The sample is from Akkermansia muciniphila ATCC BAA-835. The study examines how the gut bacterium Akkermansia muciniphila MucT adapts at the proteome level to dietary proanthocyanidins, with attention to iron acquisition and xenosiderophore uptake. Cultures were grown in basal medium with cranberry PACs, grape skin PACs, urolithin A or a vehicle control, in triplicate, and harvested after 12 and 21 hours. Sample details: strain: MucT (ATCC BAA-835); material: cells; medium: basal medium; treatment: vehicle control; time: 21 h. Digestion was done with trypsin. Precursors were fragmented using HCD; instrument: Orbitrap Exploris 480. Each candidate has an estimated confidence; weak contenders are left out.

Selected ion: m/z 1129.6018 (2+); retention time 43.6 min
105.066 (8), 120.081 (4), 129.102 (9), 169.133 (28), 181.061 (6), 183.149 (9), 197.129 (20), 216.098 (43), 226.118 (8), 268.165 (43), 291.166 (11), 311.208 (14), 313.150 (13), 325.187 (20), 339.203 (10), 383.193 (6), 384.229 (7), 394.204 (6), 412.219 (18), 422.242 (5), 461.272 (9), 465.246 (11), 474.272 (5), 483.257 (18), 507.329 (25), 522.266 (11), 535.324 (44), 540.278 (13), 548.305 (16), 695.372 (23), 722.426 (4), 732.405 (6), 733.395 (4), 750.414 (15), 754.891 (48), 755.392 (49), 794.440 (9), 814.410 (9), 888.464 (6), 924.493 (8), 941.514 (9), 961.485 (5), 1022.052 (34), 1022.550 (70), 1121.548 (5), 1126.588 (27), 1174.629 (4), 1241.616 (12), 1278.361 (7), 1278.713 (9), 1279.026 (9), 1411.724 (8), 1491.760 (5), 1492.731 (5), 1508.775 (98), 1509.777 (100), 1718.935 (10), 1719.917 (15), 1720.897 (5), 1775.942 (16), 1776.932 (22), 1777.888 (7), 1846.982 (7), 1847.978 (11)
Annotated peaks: 291.166 -> y3, 461.272 -> y5, 548.305 -> y6, 695.372 -> y7, 794.440 -> y8, 941.514 -> y9, 1126.588 -> y11, 1241.616 -> y12, 1411.724 -> y14, 1508.775 -> y15, 754.891 -> y15^2, 1775.942 -> y18, 888.464 -> y18^2, 1846.982 -> y19, 1022.052 -> y21^2, 216.098 -> b2, 313.150 -> b3, 412.219 -> b4, 483.257 -> b5, 540.278 -> b6, 750.414 -> b8, 129.102 -> y1-H2O, 924.493 -> y9-NH3, 1491.760 -> y15-NH3, 394.204 -> b4-H2O, 465.246 -> b5-H2O, 522.266 -> b6-H2O, 732.405 -> b8-H2O, 733.395 -> b8-NH3, 169.133 -> internal PV-CO, 197.129 -> internal PV, 226.118 -> internal QP, 268.165 -> internal PVA, 325.187 -> internal QPV, 339.203 -> internal AGPI, 383.193 -> internal PGLD, 422.242 -> internal PVAGP, 535.324 -> internal PVAGPI, 120.081 -> Imm-F, 755.392 -> y15^2 13C, 1022.550 -> y21^2 13C, 1509.777 -> y15 13C, 1776.932 -> y18 13C, 1847.978 -> y19 13C
Peptide matches:
#1 SQPVAGPIPGLDGQFVFSGLGSK: fairly confident
Modified residues: none | Mass error: +6.5 ppm | Backbone bonds with an ion: 15 of 22 | Protein's organism: Akkermansia muciniphila | Measured neutral mass: 2257.189 Da